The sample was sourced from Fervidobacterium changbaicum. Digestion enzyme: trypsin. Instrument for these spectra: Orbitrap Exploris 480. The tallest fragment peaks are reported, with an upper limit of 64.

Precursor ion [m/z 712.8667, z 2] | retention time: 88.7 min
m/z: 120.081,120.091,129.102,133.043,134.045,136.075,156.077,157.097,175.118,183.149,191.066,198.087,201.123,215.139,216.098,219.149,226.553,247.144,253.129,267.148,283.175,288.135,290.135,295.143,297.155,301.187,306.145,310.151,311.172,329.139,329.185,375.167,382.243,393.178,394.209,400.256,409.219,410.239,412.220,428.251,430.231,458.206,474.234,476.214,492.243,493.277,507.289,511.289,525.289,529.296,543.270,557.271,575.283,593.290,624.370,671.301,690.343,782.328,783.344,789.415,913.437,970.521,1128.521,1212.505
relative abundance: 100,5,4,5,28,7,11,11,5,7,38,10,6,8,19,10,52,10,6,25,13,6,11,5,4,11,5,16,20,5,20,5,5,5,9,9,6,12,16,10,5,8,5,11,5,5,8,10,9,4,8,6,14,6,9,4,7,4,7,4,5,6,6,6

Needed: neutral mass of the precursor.
M = (m/z − 1.00728) × 2 = 1423.719 Da.

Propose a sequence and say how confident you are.
1) GGTLVTITSGTFVGD, 0.99

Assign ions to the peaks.
134.045	y(1)
191.066	y(2)
290.135	y(3)
783.344	y(8)
216.098	b(3)
329.185	b(4)
428.251	b(5)
529.296	b(6)
198.087	b(3)-18
311.172	b(4)-18
410.239	b(5)-18
511.289	b(6)-18
624.370	b(7)-18
970.521	b(11)-18
301.187	a(4)
400.256	a(5)
129.102	int VG-28
157.097	int VG
201.123	int VT
215.139	int TL
219.149	int FV-28
247.144	int FV
288.135	int GTF-18
306.145	int GTF
393.178	int SGTF
120.081	imm F

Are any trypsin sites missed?
Missed cleavages: none.